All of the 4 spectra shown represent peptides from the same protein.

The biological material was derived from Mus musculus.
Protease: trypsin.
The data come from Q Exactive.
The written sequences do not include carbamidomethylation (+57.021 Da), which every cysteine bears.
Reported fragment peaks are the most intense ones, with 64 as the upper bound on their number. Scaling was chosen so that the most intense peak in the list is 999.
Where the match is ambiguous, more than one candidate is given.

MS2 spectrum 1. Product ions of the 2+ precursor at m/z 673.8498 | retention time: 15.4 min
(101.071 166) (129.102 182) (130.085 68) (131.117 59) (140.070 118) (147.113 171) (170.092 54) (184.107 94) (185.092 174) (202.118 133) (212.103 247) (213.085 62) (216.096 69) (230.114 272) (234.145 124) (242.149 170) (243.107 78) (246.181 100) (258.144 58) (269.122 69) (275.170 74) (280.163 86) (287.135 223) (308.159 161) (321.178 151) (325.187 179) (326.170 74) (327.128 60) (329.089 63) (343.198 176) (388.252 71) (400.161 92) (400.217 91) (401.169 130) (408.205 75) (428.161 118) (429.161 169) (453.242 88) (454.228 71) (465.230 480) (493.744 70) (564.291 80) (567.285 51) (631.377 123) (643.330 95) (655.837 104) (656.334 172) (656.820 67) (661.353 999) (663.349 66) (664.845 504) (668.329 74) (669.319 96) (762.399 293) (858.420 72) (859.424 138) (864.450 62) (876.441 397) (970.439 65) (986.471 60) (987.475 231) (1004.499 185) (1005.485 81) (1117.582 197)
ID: QTLQNTPVGSSSK [99%]
Fragment matches: {"y1": 147.113, "y2": 234.145, "y3": 321.178, "y4": 408.205, "y5": 465.230, "y7": 661.353, "y8": 762.399, "y9": 876.441, "y10": 1004.499, "y11": 1117.582, "b2": 230.114, "b3": 343.198, "y1-18": 129.102, "y1-17": 130.085, "y10-17": 987.475, "y10-18(2+)": 493.744, "b2-18": 212.103, "b2-17": 213.085, "b3-18": 325.187, "b3-17": 326.170, "b4-18": 453.242, "b4-17": 454.228, "b5-18": 567.285, "b6-18": 668.329, "b6-17": 669.319, "b8-18": 864.450, "a1": 101.071, "a2": 202.118, "p-18(2+)": 664.845, "internal NT": 216.096, "internal LQ": 242.149, "internal QN": 243.107}

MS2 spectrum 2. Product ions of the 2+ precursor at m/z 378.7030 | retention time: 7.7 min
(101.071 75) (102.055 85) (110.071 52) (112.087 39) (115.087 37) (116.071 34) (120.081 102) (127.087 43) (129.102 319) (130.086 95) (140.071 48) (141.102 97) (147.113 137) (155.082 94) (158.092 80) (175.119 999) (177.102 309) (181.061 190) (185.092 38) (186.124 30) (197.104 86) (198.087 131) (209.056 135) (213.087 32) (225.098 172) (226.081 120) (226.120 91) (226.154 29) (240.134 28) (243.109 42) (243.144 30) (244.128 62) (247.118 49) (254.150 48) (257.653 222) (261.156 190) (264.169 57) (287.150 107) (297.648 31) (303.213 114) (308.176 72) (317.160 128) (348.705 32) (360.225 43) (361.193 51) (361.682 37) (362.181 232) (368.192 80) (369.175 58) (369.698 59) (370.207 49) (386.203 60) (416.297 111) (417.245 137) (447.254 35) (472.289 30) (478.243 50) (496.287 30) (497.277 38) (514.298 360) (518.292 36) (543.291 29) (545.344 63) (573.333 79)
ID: QNPGVNK [98%]
Fragment matches: {"y1": 147.113, "y2": 261.156, "y3": 360.225, "y4": 417.245, "y5": 514.298, "y5(2+)": 257.653, "b2": 243.109, "y1-18": 129.102, "y1-17": 130.086, "y2-18": 243.144, "y2-17": 244.128, "b2-18": 225.098, "b2-17": 226.081, "b5-18": 478.243, "a1": 101.071, "p-18(2+)": 369.698, "internal PGV": 254.150, "internal NPGV": 368.192}

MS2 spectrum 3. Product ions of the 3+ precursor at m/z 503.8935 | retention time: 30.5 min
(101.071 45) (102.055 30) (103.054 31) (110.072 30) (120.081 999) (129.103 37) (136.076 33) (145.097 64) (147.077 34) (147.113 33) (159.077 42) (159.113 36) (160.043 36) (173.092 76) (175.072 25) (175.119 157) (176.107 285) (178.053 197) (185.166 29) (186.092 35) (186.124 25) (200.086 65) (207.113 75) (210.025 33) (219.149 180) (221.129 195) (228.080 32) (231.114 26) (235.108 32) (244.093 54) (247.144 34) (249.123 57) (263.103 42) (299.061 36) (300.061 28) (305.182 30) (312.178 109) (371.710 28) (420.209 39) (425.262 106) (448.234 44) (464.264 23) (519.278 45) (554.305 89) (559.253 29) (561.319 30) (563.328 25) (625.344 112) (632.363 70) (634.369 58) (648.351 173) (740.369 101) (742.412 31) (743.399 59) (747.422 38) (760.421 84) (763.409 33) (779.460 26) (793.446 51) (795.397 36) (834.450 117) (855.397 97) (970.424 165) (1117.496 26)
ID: FTGSFDDDAEIHR [99%]
Fragment matches: {"y1": 175.119, "y2": 312.178, "y3": 425.262, "y4": 554.305, "y5": 625.344, "y6": 740.369, "y7": 855.397, "y8": 970.424, "y9": 1117.496, "y9(2+)": 559.253, "b2": 249.123, "b2-18": 231.114, "a2": 221.129, "internal TG": 159.077, "internal SF-28": 207.113, "internal SF": 235.108, "internal FD": 263.103, "E immonium": 102.055, "H immonium": 110.072, "F immonium": 120.081}

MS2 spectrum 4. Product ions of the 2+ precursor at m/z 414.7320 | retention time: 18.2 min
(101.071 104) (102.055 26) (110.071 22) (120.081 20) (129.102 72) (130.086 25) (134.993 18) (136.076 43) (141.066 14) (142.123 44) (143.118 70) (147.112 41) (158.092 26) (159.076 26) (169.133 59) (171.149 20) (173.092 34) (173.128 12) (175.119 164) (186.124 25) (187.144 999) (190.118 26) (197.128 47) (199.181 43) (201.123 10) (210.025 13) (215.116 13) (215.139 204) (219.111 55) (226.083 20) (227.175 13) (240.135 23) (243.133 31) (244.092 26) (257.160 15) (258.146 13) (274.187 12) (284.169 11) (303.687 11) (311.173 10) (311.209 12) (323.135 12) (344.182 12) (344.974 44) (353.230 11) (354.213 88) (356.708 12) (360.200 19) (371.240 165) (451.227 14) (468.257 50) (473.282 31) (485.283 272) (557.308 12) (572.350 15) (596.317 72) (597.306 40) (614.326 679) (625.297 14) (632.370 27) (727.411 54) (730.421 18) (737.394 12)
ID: TLENPVR [99%]
Fragment matches: {"y1": 175.119, "y2": 274.187, "y3": 371.240, "y4": 485.283, "y5": 614.326, "y6": 727.411, "b2": 215.139, "b3": 344.182, "y1-17": 158.092, "y2-17": 257.160, "y3-18": 353.230, "y3-17": 354.213, "y4-17": 468.257, "y5-18": 596.317, "b2-18": 197.128, "a2": 187.144, "internal EN-18": 226.083, "internal LE": 243.133, "internal EN": 244.092, "internal NPV": 311.173, "E immonium": 102.055}

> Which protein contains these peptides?
Protein transport protein Sec16A (Sec16a, E9QAT4).